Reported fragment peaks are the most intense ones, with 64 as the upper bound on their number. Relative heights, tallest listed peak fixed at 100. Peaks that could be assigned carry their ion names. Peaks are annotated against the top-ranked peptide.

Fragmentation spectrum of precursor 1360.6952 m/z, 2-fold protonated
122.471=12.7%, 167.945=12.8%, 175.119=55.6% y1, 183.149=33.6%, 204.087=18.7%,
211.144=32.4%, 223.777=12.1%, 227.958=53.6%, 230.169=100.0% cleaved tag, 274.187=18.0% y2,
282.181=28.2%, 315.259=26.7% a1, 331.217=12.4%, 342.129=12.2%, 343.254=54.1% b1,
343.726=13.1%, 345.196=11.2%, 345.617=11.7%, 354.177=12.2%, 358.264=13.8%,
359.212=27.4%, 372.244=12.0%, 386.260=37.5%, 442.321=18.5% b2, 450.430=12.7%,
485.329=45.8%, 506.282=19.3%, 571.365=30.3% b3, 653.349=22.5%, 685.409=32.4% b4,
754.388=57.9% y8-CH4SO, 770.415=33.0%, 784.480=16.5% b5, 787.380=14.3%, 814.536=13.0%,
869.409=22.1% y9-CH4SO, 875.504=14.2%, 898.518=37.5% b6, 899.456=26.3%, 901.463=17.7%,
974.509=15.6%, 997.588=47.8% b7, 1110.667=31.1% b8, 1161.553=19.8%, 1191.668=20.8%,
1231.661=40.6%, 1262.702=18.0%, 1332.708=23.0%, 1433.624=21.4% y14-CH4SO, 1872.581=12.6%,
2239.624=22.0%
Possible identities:
1. (tmt)-IVENVNVIIATYNDDGGPM(ox)GEVR: 90%
Modified residues: a TMT 6/10/11-plex tag on the N-terminus and oxidation on M19
Elemental formula: C114[13C]4H191N30[15N]O40S
Calculated monoisotopic mass: 2719.3690 Da
Precursor error: +2.5 ppm
Protein: Eukaryotic translation elongation factor 2 (eEF2, P13060)
Protein positions: 185-207
Measured neutral mass: 2719.376 Da
Order not shown by the fragments: I9-E21

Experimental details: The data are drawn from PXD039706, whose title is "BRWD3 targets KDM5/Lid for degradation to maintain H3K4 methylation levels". The sample derives from Drosophila melanogaster. enzyme=trypsin. For these measurements the instrument was Orbitrap Fusion and fragmentation was done by HCD.